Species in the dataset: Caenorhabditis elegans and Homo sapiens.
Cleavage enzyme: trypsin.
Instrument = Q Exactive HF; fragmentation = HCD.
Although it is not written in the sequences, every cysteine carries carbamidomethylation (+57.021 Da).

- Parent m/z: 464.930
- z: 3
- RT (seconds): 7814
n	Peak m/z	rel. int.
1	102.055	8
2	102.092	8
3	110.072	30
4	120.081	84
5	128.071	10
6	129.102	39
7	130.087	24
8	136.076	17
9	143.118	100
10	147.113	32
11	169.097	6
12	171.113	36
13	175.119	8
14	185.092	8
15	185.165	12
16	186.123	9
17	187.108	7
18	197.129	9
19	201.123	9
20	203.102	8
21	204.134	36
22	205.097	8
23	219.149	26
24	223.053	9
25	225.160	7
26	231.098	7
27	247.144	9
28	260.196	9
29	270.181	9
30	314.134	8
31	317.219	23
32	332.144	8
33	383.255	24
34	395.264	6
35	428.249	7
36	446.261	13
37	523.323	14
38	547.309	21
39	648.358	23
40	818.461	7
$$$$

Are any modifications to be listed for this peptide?
No modifications to list.

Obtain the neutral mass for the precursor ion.
First m/z − 1.00728, then × 3: 1391.768 Da.

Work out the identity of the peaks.
102.055: immonium E
120.081: immonium F
129.102: y1-H2O
130.087: y1-NH3
143.118: a2
147.113: y1
171.113: b2
185.092: internal TT-H2O
186.123: y2-H2O
187.108: y2-NH3
203.102: internal TT
204.134: y2
205.097: internal FG
219.149: internal VF-CO
231.098: internal TE
247.144: internal VF
270.181: b3
314.134: internal TTE-H2O
317.219: y3
332.144: internal TTE
428.249: y4-H2O
446.261: y4
547.309: y5
648.358: y6
818.461: y8

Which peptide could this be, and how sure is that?
GIVFGTGLTTEIGK - almost certain

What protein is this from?
Calcium-transporting ATPase (sca-1, G5EEK8, Caenorhabditis elegans), residues 223 to 236.